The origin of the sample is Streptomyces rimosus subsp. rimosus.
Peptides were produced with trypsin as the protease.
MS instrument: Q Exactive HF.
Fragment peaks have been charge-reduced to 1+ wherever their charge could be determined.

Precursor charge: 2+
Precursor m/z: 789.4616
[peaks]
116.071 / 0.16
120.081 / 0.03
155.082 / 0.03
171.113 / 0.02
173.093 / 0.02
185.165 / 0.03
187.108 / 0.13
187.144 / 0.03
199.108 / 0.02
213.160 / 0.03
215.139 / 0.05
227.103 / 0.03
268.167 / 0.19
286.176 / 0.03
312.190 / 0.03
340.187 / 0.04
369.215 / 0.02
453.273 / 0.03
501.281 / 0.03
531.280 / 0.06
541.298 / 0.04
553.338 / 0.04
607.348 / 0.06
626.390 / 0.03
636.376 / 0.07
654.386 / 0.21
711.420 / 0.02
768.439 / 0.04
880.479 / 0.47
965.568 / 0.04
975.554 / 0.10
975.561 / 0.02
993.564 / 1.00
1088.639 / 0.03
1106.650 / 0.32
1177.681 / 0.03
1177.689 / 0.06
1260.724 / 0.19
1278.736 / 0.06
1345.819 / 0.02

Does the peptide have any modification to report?
The answer is no.

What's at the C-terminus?
P (proline).

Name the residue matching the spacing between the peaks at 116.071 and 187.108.
gap=71.037; residue=alanine (A); residue mass=71.037

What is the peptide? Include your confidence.
- TPIGTALPELLATLAP (confident)

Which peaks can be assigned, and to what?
{"116.07": "y1", "155.08": "internal TA-H2O", "171.11": "a2", "173.09": "internal TA", "187.11": "y2", "187.14": "internal TL-CO", "199.11": "b2", "215.14": "internal TL", "227.10": "internal PE", "268.17": "internal PIG", "286.18": "internal TAL", "312.19": "b3", "340.19": "internal LPE", "369.22": "b4", "453.27": "internal LPEL", "541.30": "b6", "553.34": "internal PIGTAL", "626.39": "a7", "636.38": "b7-H2O", "654.39": "b7", "880.48": "b9", "965.57": "a10", "975.55": "b10-H2O", "993.56": "b10", "1088.64": "b11-H2O", "1106.65": "b11", "1177.68": "b12", "1260.72": "b13-H2O", "1278.74": "b13"}

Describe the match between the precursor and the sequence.
Computed m/z 789.4611, giving +0.7 ppm error.

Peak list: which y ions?
y1 and y2.

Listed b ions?
b2, b3, b4, b6, b7, b9, b10, b11, b12 and b13.